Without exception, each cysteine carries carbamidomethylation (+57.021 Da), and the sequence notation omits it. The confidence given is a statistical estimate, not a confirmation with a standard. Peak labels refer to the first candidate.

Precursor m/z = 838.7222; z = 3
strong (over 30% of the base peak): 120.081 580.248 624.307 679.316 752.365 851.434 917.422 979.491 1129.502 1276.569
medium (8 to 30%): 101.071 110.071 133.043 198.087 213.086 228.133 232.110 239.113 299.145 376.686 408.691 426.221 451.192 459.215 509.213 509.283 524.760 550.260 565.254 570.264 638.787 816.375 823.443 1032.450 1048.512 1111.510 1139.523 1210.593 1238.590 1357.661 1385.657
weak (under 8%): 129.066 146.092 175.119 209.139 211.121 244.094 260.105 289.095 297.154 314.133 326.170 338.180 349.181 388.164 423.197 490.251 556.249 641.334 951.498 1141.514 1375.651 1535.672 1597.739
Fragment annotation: 1129.502 -> y10 | 752.365 -> b7 | 120.081 -> imm. F | 580.248 -> y5 | 851.434 -> b8 | 624.307 -> b6 | 917.422 -> y8 | 679.316 -> y6 | 979.491 -> b9 | 1276.569 -> y11 | 565.254 -> y10^2 | 1139.523 -> b10 | 133.043 -> imm. C(cam) | 110.071 -> imm. H | 1238.590 -> b11 | 1210.593 -> a11 | 816.375 -> y7 | 299.145 -> b3 | 570.264 -> b10^2 | 1385.657 -> b12 | 1357.661 -> a12 | 1032.450 -> y9 | 426.221 -> b8^2 | 459.215 -> y8^2 | 239.113 -> internal TH | 101.071 -> imm. Q | 823.443 -> a8 | 213.086 -> internal PD | 232.110 -> internal CV-28 | 509.283 -> b5 | 638.787 -> y11^2 | 408.691 -> y7^2 | 376.686 -> b7^2 | 451.192 -> internal PDTH | 509.213 -> y4 | 228.133 -> internal QV | 550.260 -> internal PDTHV | 175.119 -> y1 | 1597.739 -> b14 | 314.133 -> internal PDT | 349.181 -> y3 | 289.095 -> internal QC | 260.105 -> internal CV | 1535.672 -> y13 | 490.251 -> b9^2 | 326.170 -> internal PLD | 338.180 -> internal THV | 388.164 -> internal VQC | 556.249 -> y10-18^2 | 244.094 -> internal DQ | 951.498 -> a9
Call: [+27.9949]-GGRPLDQVQCVFPDTHVACSSR
How sure: strong
Chemical formula: C104H164N34O35S2
Monoisotopic mass: 2513.1540 Da
Matched intensity: 90%
Backbone bonds with an ion: 17 of 21
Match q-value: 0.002
Protein match: NACHT, LRR and PYD domains-containing protein 3 (Nlrp3, Q8R4B8)
Species: Mus musculus
Stretches of unproven order: G1-R3, P4-L5

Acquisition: Biological source: Mus musculus. Digestion enzyme: trypsin. Spectra were acquired by HCD fragmentation; the instrument was Q Exactive HF.